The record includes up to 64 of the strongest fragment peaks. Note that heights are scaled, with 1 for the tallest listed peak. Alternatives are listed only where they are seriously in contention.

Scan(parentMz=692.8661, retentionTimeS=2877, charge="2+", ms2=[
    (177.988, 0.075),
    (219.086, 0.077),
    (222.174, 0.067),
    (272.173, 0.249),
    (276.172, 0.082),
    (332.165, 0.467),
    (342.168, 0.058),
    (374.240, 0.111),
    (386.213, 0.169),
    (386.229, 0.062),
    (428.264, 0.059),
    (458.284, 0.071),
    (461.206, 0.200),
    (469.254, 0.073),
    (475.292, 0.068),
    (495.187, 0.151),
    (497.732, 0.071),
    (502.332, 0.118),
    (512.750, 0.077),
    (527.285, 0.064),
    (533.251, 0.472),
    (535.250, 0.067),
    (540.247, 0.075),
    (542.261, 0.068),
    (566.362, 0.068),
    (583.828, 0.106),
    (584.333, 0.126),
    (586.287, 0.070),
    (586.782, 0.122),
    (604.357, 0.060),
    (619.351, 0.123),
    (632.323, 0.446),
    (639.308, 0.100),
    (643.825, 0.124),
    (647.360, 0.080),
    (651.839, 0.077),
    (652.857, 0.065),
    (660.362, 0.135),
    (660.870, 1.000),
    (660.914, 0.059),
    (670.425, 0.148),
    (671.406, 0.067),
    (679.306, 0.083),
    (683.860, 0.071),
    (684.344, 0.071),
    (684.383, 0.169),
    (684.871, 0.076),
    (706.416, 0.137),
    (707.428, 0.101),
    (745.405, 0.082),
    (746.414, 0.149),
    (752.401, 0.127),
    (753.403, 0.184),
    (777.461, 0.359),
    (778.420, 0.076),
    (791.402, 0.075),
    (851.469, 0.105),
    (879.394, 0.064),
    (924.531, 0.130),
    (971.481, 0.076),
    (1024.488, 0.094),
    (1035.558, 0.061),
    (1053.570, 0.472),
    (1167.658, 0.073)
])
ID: M[Oxidation]AIEFAGFKLNK
Confidence in the match: almost certain
Alternatives: -
Modifications: oxidation on M1 | Error: -3.2 ppm | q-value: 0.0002 | Organism: Bos taurus | Measured neutral mass: 1383.718 Da
Fragment assignments:
mz,ion
660.870,p-CH4SO^2
1053.570,y9
332.165,b3
777.461,y7
461.206,b4
706.416,y6
924.531,y8
584.333,y10^2 isotope
619.351,y11^2
502.332,y4
374.240,y3
583.828,y10^2
679.306,b6
497.732,b9-NH3^2
683.860,p-H2O^2
684.344,p-NH3^2
527.285,y9^2
1035.558,y9-H2O

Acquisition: The origin of the sample is Bos taurus. Conditions of this sample: material: feces; setting: rewilded free-ranging herd, forest and coastal foraging; extract: microbial cell protein, in-gel tryptic digest. For digestion, trypsin was used. Instrument = timsTOF Pro.